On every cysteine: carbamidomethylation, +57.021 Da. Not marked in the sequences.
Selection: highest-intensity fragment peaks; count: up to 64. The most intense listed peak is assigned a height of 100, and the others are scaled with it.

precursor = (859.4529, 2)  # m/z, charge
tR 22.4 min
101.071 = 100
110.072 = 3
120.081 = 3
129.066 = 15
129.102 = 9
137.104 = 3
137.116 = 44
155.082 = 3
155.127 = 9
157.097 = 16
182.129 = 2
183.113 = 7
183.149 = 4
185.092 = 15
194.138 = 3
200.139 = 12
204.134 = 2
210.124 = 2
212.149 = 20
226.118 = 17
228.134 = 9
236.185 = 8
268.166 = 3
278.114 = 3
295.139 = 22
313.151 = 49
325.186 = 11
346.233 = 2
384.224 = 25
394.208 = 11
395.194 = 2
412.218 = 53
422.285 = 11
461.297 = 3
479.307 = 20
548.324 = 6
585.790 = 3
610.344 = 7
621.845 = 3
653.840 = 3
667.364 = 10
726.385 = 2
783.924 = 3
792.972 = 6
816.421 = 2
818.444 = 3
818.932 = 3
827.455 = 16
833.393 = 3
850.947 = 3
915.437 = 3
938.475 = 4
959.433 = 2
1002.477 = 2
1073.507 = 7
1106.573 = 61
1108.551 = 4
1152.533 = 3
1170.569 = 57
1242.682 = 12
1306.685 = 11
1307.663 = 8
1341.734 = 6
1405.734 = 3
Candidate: SPQVK[+8.0142]PASTM[+15.9949]GMGPLGK[+8.0142], probability 99%
Modified residues: a heavy SILAC label on K5, oxidation on M10 and a heavy SILAC label on K17; Error: +2.3 ppm; Intensity explained: 87%; Cleavages seen: 13 of 16; Precursor neutral mass: 1716.891 Da; Stretches of unproven order: S1-P2, T9-M10, P14-L15
Peak identities:
* 101.07 = imm Q
* 137.12 = y(1)-H2O
* 155.08 = internal GP
* 155.13 = y(1)
* 157.10 = a(2)
* 185.09 = b(2)
* 194.14 = y(2)-H2O
* 200.14 = internal QV-CO
* 212.15 = y(2)
* 226.12 = internal PQ
* 228.13 = internal QV
* 236.19 = internal VK[+8.0142]
* 268.17 = internal GPL
* 295.14 = b(3)-H2O
* 313.15 = b(3)
* 325.19 = internal PQV
* 384.22 = a(4)
* 394.21 = b(4)-H2O
* 395.19 = b(4)-NH3
* 412.22 = b(4)
* 422.29 = y(4)
* 461.30 = internal PQVK[+8.0142]
* 479.31 = y(5)
* 548.32 = b(5)
* 585.79 = y(12) 2+
* 610.34 = y(6)
* 621.85 = y(13)-CH4SO 2+
* 653.84 = y(13) 2+
* 667.36 = y(7)
* 827.46 = precursor-CH4SO 2+
* 850.95 = precursor-NH3 2+
* 915.44 = y(9)
* 1002.48 = y(10)
* 1073.51 = y(11)
* 1106.57 = y(12)-CH4SO
* 1108.55 = b(11)
* 1170.57 = y(12)
* 1242.68 = y(13)-CH4SO
* 1306.69 = y(13)
* 1405.73 = y(14)

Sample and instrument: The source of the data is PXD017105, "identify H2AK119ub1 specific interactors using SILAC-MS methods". This one is from Homo sapiens. The peptides come from proteins digested with trypsin. Mass spectrometer Q Exactive, fragmentation HCD.